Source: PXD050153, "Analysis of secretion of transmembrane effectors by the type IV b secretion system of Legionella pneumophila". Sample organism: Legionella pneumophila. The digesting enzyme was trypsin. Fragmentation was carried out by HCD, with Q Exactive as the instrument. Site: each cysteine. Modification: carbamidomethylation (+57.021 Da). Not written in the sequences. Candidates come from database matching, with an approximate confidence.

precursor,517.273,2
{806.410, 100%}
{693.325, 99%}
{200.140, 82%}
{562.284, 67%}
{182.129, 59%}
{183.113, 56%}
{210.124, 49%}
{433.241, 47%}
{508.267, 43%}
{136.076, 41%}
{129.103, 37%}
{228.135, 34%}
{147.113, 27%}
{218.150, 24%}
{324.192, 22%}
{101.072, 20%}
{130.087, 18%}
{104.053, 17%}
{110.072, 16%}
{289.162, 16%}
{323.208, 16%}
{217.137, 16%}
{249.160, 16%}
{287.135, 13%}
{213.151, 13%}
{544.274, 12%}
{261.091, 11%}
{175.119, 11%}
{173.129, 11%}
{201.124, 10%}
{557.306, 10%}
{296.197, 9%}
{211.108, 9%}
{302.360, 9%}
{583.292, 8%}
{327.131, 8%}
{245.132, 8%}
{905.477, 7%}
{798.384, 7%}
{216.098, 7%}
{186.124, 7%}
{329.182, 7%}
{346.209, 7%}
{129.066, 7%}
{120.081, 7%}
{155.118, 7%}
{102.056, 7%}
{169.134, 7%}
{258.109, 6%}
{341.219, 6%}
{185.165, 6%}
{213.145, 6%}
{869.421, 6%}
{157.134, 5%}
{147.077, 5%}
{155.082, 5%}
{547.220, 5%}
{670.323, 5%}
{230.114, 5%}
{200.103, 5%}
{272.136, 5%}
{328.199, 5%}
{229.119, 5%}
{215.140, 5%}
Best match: QVIMESQAK
ID confidence: almost certain, 99%
Other candidates: -
Modified residues: none
Formula: C43H76N12O15S
Theoretical neutral mass: 1032.5274 Da
Explained intensity: 70%
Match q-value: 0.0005
Protein match: Small ribosomal subunit protein uS14 (rpsN, Q5ZYN0)
Order not fixed by the main ion series: none
Fragment assignments:
| m/z | ion |
|---|---|
| 101.072 | a(1) |
| 102.056 | E immonium |
| 104.053 | M immonium |
| 129.103 | y(1)-H2O |
| 130.087 | y(1)-NH3 |
| 147.113 | y(1) |
| 200.103 | internal QA |
| 200.140 | a(2) |
| 201.124 | y(2)-NH3 |
| 210.124 | b(2)-H2O |
| 211.108 | b(2)-NH3 |
| 216.098 | internal SQ |
| 217.137 | internal IM-CO |
| 218.150 | y(2) |
| 228.135 | b(2) |
| 245.132 | internal IM |
| 261.091 | internal ME |
| 287.135 | internal SQA |
| 323.208 | b(3)-H2O |
| 324.192 | b(3)-NH3 |
| 328.199 | y(3)-H2O |
| 329.182 | y(3)-NH3 |
| 341.219 | b(3) |
| 346.209 | y(3) |
| 433.241 | y(4) |
| 508.267 | p-H2O^2 |
| 544.274 | y(5)-H2O |
| 562.284 | y(5) |
| 583.292 | b(5)-H2O |
| 670.323 | b(6)-H2O |
| 693.325 | y(6) |
| 798.384 | b(7)-H2O |
| 806.410 | y(7) |
| 869.421 | b(8)-H2O |
| 905.477 | y(8) |